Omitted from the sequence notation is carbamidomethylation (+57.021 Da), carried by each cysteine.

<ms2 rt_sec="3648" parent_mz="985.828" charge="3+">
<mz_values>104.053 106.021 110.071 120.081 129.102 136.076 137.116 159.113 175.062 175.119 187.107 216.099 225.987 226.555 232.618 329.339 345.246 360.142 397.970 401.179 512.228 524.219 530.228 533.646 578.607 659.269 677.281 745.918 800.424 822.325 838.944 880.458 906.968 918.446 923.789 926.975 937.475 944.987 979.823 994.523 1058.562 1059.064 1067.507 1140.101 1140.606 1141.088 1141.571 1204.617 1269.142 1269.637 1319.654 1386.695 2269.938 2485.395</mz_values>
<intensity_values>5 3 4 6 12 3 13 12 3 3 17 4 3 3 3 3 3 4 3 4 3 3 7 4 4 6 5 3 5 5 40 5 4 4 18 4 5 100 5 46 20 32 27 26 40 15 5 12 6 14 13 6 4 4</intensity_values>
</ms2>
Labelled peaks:
| m/z | ion |
|---|---|
| 944.987 | y18^2+ |
| 994.523 | y19^2+ |
| 838.944 | y16^2+ |
| 1140.606 | y21^2+ isotope |
| 1059.064 | y20^2+ isotope |
| 1067.507 | b9 |
| 1140.101 | y21^2+ |
| 1058.562 | y20^2+ |
| 923.789 | y25^3+ |
| 187.107 | b2 |
| 1269.637 | y23^2+ isotope |
| 1319.654 | y24^2+ |
| 1204.617 | y22^2+ |
| 159.113 | a2 |
| 530.228 | b5-18 |
| 659.269 | b6-18 |
| 1269.142 | y23^2+ |
| 120.081 | imm F |
| 677.281 | b6 |
| 104.053 | imm M |
| 822.325 | b7-18 |
| 979.823 | precursor-18^3+ |
| 360.142 | int TEE |
| 175.119 | y1 |
| 136.076 | imm Y |
Best hit: SVMTEEYKVPDGMVGFIIGRGGEQISR
Match probability: 90%
Formula: C128H207N35O41S2; Calculated mass: 2954.4630 Da; Bond coverage: 10 of 26; From protein: Far upstream element-binding protein 1 (FUBP1, Q96AE4); Position in protein: 99-125; Species: Homo sapiens; Neutral mass: 2954.462 Da; Stretches of unproven order: S1-V2, P10-D11, G12-S26

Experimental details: Material from Homo sapiens was analysed. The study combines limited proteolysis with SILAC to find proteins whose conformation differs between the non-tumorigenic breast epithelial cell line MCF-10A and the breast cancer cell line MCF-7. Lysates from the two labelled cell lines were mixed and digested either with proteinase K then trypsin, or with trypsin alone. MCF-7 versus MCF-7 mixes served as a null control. Recorded for this sample: material: cell lysate; method: SILAC, Q Exactive; silac pair: MCF-10A vs MCF-7. Digestion: trypsin. Peptides were fragmented with HCD.